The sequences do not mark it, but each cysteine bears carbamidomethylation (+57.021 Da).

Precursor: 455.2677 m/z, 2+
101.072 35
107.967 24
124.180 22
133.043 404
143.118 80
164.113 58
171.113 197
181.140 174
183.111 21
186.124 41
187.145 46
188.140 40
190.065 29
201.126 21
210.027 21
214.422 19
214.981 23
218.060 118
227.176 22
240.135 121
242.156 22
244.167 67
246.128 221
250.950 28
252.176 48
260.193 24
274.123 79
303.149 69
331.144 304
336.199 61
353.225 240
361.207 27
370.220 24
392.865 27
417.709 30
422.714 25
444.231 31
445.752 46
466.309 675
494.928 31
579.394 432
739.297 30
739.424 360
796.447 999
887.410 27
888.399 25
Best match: IGCIITAR[+6.0201]
Reliability: 0.99
Modifications: a heavy SILAC label on R8
Molecular formula: C32[13C]6H70N12O11S
Calculated mass: 908.5209 Da
Mass error: -0.1 ppm
Matched intensity: 85%
Backbone bonds with an ion: 7 of 7
Protein: Aminoacyl tRNA synthase complex-interacting multifunctional protein 1 (AIMP1, Q12904)
Measured neutral mass: 908.521 Da
Peak assignments: [(133.04, "immonium C(cam)"), (143.12, "a2"), (164.11, "y1-17"), (171.11, "b2"), (181.14, "y1"), (190.07, "int. GC-28"), (218.06, "int. GC"), (227.18, "int. II"), (246.13, "int. CI-28"), (252.18, "y2"), (274.12, "int. CI"), (303.15, "a3"), (331.14, "b3"), (336.20, "y3-17"), (353.23, "y3"), (361.21, "y6-18(2+)"), (370.22, "y6(2+)"), (444.23, "b4"), (466.31, "y4"), (579.39, "y5"), (739.42, "y6"), (796.45, "y7")]

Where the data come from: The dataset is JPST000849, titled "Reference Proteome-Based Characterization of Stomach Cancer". Sample species: Homo sapiens. Conditions of this sample: strain: SNU-5; material: cells; health: stomach cancer; fraction: fraction 7. The proteins had been digested by trypsin. Note that the data were acquired on Q Exactive with HCD fragmentation.